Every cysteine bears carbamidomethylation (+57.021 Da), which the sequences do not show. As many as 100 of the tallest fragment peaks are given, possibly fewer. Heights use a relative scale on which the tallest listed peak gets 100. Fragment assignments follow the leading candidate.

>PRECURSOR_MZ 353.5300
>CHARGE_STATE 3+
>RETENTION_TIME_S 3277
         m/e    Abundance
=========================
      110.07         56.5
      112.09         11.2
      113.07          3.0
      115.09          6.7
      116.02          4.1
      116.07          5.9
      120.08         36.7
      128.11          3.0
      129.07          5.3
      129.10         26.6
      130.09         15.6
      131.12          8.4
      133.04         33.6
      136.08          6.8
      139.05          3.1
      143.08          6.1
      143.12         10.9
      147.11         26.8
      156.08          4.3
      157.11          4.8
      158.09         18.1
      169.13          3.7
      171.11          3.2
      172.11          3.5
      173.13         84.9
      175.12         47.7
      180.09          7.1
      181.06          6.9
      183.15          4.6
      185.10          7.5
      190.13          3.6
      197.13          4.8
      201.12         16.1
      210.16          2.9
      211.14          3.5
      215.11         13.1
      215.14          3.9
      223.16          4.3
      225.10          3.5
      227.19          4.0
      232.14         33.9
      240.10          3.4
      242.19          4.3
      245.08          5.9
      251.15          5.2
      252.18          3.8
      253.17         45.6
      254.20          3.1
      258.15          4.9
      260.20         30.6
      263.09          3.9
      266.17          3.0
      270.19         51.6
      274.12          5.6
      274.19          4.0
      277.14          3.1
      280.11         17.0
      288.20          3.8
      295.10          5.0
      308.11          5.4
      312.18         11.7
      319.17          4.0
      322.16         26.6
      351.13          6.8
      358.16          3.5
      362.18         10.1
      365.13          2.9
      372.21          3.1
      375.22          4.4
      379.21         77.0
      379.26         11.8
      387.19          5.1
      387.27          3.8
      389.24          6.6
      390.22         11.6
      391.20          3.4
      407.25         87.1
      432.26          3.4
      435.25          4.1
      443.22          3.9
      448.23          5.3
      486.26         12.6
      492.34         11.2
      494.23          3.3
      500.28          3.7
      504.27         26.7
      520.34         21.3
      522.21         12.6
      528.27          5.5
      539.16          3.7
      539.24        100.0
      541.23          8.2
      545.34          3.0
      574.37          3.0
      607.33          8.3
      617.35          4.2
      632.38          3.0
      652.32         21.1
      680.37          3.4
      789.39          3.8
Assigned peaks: 175.12 [y_1], 232.14 [y_2], 379.21 [y_3], 539.24 [y_4], 652.32 [y_5], 789.39 [y_6], 270.19 [b_2], 407.25 [b_3], 520.34 [b_4], 680.37 [b_5], 157.11 [y_1-H2O], 158.09 [y_1-NH3], 215.11 [y_2-NH3], 362.18 [y_3-NH3], 522.21 [y_4-NH3], 252.18 [b_2-H2O], 253.17 [b_2-NH3], 389.24 [b_3-H2O], 390.22 [b_3-NH3], 379.26 [a_3], 492.34 [a_4], 223.16 [int. HL-CO], 251.15 [int. HL], 274.12 [int. LC], 280.11 [int. CF-CO], 308.11 [int. CF], 365.13 [int. CFG], 110.07 [H immonium], 112.09 [R-NH3 immonium], 120.08 [F immonium], 133.04 [C(cam) immonium]
Putative peptide: IRHLCFGR, fairly confident, 90%
Modifications: only the fixed ones
Molecular formula: C46H75N17O10S
Precursor mass error: +7.4 ppm
Intensity explained: 58%
Source protein: WD repeat-containing protein 75 (WDR75, Q8IWA0)
Location: 542-549
Species: Homo sapiens
Order not fixed by the main ion series: I1-R2

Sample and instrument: Source species: Homo sapiens. Conditions of this sample: strain: HEK293T; material: cells; method: Q Exactive, data-dependent MS/MS. Protease used: trypsin. The experiment used HCD for fragmentation.